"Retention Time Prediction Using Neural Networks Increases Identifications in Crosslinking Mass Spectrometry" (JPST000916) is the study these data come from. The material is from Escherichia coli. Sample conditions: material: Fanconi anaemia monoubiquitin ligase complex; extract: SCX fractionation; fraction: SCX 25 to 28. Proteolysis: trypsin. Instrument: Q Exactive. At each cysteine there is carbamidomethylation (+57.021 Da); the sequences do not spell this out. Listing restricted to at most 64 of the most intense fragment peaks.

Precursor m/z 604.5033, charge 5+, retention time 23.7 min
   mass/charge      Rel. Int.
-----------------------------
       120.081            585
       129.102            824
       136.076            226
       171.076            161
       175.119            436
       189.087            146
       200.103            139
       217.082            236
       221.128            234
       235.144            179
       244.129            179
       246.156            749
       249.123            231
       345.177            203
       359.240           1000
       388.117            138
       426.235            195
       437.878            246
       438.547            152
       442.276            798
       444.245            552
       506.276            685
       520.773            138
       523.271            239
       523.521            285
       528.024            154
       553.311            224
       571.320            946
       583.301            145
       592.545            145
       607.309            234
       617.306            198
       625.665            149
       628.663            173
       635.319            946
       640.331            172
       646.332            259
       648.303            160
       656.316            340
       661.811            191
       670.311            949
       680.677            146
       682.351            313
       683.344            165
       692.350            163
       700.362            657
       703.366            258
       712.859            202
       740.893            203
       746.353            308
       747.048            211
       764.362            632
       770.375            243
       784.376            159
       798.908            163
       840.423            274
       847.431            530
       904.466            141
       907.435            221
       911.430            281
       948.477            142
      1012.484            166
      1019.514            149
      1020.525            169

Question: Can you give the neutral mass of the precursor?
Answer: Subtract 1.00728 from the m/z and multiply the result by 5: 3017.480 Da.

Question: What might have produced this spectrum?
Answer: TDKVYYHHTGHIGGIKQATFEEM[Oxidation]IAR (confidence 0.99)

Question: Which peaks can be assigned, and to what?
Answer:
175.119 y1
246.156 y2
359.240 y3
506.276 y4
635.319 y5
764.362 y6
911.430 y7
1012.484 y8
217.082 b2
345.177 b3
444.245 b4
607.309 b5
770.375 b6
907.435 b7
670.311 b11²⁺
840.423 b15²⁺
904.466 b16²⁺
703.366 b19³⁺
442.276 y4-CH4SO
571.320 y5-CH4SO
617.306 y5-H2O
700.362 y6-CH4SO
746.353 y6-H2O
847.431 y7-CH4SO
948.477 y8-CH4SO
1019.514 y9-CH4SO
426.235 b4-H2O
189.087 a2
200.103 QA internal
221.128 TF-CO internal
244.129 DK internal
249.123 TF internal
120.081 F immonium
136.076 Y immonium
1020.525 y9-CH4SO+i

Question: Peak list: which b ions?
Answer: b2, b3, b4, b5, b6, b7, b11, b15, b16 and b19.

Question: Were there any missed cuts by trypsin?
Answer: Yes, 2; the enzyme did not cut after K3 and K16.

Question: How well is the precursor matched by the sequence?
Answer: That is an error of -0.5 ppm, since the calculated m/z is 604.5036.